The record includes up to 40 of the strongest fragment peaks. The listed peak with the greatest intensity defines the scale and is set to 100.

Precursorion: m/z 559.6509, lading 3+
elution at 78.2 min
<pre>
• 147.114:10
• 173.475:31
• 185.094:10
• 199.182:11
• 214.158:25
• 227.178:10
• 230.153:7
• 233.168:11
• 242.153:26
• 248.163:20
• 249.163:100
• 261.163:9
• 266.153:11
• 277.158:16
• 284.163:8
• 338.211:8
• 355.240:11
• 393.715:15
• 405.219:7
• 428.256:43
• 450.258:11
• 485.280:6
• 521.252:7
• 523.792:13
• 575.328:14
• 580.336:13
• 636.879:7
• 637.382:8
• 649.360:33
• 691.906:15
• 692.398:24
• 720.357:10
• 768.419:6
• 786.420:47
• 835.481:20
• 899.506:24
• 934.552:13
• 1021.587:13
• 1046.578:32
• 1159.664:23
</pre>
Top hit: YLQIIFLHSNSITK
Conf.: 99%
Next best: none in contention
Modifications: none
Chemical formula: C79H125N19O21
Error: +0.7 ppm
Share of listed intensity explained: 72%
Bond coverage: 9 of 13
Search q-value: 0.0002
Protein: Asporin (ASPN, A0A8D1VZA0)
Position in protein: 303-316
Organism: Sus scrofa
Neutral mass: 1675.931 Da
Order taken from the database: Y1-L2, S9-I12
Annotated peaks: 147.114 [y1], 199.182 [internal-II-CO], 214.158 [internal-LQ-CO], 227.178 [internal-II], 230.153 [y2-H2O], 233.168 [internal-IF-CO], 242.153 [internal-LQ], 248.163 [y2], 249.163 [a2], 261.163 [internal-IF], 277.158 [b2], 355.240 [internal-LQI], 393.715 [y7²⁺], 405.219 [b3], 450.258 [y8²⁺], 523.792 [y9²⁺], 580.336 [y10²⁺], 636.879 [y11²⁺], 637.382 [y11²⁺ isotope], 649.360 [y6], 691.906 [y12-H2O²⁺], 692.398 [y12-NH3²⁺], 786.420 [y7], 899.506 [y8], 1046.578 [y9], 1159.664 [y10]

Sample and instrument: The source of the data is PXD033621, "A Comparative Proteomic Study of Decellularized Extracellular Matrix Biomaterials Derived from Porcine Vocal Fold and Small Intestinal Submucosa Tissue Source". The sample under study is from Sus scrofa. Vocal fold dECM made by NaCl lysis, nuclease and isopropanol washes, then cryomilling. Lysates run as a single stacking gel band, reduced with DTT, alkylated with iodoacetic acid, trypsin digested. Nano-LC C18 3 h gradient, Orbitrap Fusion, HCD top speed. Digest: trypsin. Recorded on Orbitrap Fusion.